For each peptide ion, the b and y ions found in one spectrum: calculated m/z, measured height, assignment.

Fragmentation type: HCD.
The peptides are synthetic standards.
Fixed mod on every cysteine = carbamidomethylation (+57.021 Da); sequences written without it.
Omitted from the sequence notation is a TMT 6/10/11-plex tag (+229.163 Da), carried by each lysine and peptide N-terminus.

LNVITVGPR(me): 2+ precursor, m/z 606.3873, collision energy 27
(189.135,22.0%) [y(1)]
(286.187,10.0%) [y(2)]
(343.209,15.0%) [y(3)]
(343.254,100.0%) [b(1)]
(442.277,10.0%) [y(4)]
(457.297,32.0%) [b(2)]
(543.325,29.0%) [y(5)]
(556.366,42.0%) [b(3)]
(656.409,29.0%) [y(6)]
(669.450,45.0%) [b(4)]
(755.477,20.0%) [y(7)]
(770.497,44.0%) [b(5)]
(869.520,92.0%) [y(8)]
(926.587,50.0%) [b(7)]

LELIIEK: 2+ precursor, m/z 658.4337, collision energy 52
(343.254,47.0%) [b(1)]
(376.276,5.0%) [y(1)]
(472.297,100.0%) [b(2)]
(487.310,4.0%) [y(6)^2+]
(505.318,4.0%) [y(2)]
(585.381,27.0%) [b(3)]
(618.402,7.0%) [y(3)]
(698.465,5.0%) [b(4)]
(731.486,3.0%) [y(4)]

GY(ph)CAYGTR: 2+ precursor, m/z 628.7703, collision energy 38
(175.119,100.0%) [y(1)]
(276.167,19.0%) [y(2)]
(287.192,13.0%) [b(1)]
(333.188,45.0%) [y(3)]
(496.251,22.0%) [y(4)]
(530.221,15.0%) [b(2)]
(567.289,16.0%) [y(5)]
(690.252,32.0%) [b(3)]
(727.319,9.0%) [y(6)]
(761.289,76.0%) [b(4)]
(924.352,47.0%) [b(5)]
(970.349,4.0%) [y(7)]
(981.374,26.0%) [b(6)]

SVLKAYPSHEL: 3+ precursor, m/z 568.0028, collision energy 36
(132.102,2.0%) [y(1)]
(317.202,2.0%) [b(1)]
(398.203,7.0%) [y(3)]
(416.271,2.0%) [b(2)]
(443.810,13.0%) [b(4)^2+]
(479.328,43.0%) [b(5)^2+]
(529.355,2.0%) [b(3)]
(560.860,84.0%) [b(6)^2+]
(582.288,5.0%) [y(5)]
(609.387,6.0%) [b(7)^2+]
(652.903,100.0%) [b(8)^2+]
(721.432,5.0%) [b(9)^2+]
(957.650,1.0%) [b(5)]
(1120.713,2.0%) [b(6)]

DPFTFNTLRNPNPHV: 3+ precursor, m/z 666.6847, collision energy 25
(255.145,7.0%) [y(2)]
(345.197,13.0%) [b(1)]
(352.198,41.0%) [y(3)]
(442.250,2.0%) [b(2)]
(563.294,5.0%) [y(5)]
(589.318,3.0%) [b(3)]
(661.359,100.0%) [b(9)^2+]
(677.337,2.0%) [y(6)]
(690.366,6.0%) [b(4)]
(718.380,15.0%) [b(10)^2+]
(766.907,3.0%) [b(11)^2+]
(823.928,90.0%) [b(12)^2+]
(827.428,5.0%) [y(14)^2+]
(833.438,2.0%) [y(7)]
(837.434,3.0%) [b(5)]
(946.522,2.0%) [y(8)]
(951.477,2.0%) [b(6)]

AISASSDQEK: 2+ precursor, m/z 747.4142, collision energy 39
(301.207,100.0%) [b(1)]
(376.276,43.0%) [y(1)]
(414.291,46.0%) [b(2)]
(501.323,32.0%) [b(3)]
(505.318,8.0%) [y(2)]
(572.361,22.0%) [b(4)]
(633.377,43.0%) [y(3)]
(659.393,26.0%) [b(5)]
(835.436,13.0%) [y(5)]
(861.452,41.0%) [b(7)]
(922.468,20.0%) [y(6)]
(993.505,15.0%) [y(7)]
(1080.537,24.0%) [y(8)]
(1118.553,11.0%) [b(9)]
(1193.621,12.0%) [y(9)]

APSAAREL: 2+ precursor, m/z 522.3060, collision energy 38
(132.102,8.0%) [y(1)]
(261.145,2.0%) [y(2)]
(301.207,100.0%) [b(1)]
(372.206,5.0%) [y(7)^2+]
(392.237,50.0%) [b(6)^2+]
(398.260,2.0%) [b(2)]
(417.246,4.0%) [y(3)]
(456.759,18.0%) [b(7)^2+]
(485.292,17.0%) [b(3)]
(488.283,4.0%) [y(4)]
(556.329,56.0%) [b(4)]
(559.320,4.0%) [y(5)]
(627.366,26.0%) [b(5)]
(646.352,7.0%) [y(6)]
(743.405,75.0%) [y(7)]

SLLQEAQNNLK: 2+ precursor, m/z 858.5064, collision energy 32
(317.202,62.0%) [b(1)]
(376.276,100.0%) [y(1)]
(430.286,89.0%) [b(2)]
(489.360,35.0%) [y(2)]
(543.370,93.0%) [b(3)]
(603.403,31.0%) [y(3)]
(671.429,63.0%) [b(4)]
(700.409,8.0%) [y(10)^2+]
(717.446,45.0%) [y(4)]
(800.472,77.0%) [b(5)]
(845.504,34.0%) [y(5)]
(871.509,38.0%) [b(6)]
(916.541,64.0%) [y(6)]
(999.567,28.0%) [b(7)]
(1045.584,42.0%) [y(7)]
(1113.610,16.0%) [b(8)]
(1173.642,41.0%) [y(8)]
(1227.653,21.0%) [b(9)]
(1286.727,28.0%) [y(9)]
(1340.737,19.0%) [b(10)]
(1399.811,13.0%) [y(10)]

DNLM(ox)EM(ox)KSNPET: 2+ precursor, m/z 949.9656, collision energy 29
(345.197,54.2%) [b(1)]
(346.161,33.3%) [y(3)]
(459.240,16.7%) [b(2)]
(460.204,4.2%) [y(4)]
(572.324,20.8%) [b(3)]
(676.851,16.7%) [b(7)^2+]
(719.360,8.3%) [b(4)]
(720.367,20.8%) [b(8)^2+]
(777.389,100.0%) [b(9)^2+]
(825.915,12.5%) [b(10)^2+]
(848.402,16.7%) [b(5)]
(890.437,70.8%) [b(11)^2+]
(904.494,20.8%) [y(6)]
(1051.529,8.3%) [y(7)]
(1180.572,12.5%) [y(8)]
(1327.607,8.3%) [y(9)]
(1554.734,8.3%) [y(11)]